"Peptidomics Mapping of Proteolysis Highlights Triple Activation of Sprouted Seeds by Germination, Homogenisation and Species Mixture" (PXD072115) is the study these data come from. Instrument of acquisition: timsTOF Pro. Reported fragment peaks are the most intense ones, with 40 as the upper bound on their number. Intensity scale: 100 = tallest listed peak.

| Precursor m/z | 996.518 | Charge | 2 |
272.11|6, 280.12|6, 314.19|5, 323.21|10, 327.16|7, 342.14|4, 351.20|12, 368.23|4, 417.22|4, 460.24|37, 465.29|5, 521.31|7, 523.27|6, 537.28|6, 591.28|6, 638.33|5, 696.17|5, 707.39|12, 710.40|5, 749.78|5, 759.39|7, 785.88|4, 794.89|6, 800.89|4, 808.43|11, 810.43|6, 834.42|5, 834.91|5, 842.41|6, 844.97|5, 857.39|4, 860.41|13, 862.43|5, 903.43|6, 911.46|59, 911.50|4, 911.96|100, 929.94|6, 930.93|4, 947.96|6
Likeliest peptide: VAPGPVWTPVQPATMPSEK
Match confidence: 90%
Other candidates: n/a
Calculated monoisotopic mass: 1991.0186 Da
Explained intensity: 64%
Cleavages seen: 8 of 18
Protein's organism: Cicer arietinum
Peak annotations: 460.24 (y4) | 591.28 (y5) | 860.41 (y8) | 834.42 (y15^2) | 911.46 (y17^2) | 521.31 (b6) | 707.39 (b7) | 808.43 (b8) | 842.41 (y8-H2O) | 351.20 (int PGPV) | 638.33 (int PGPVWT) | 911.96 (y17^2 13C)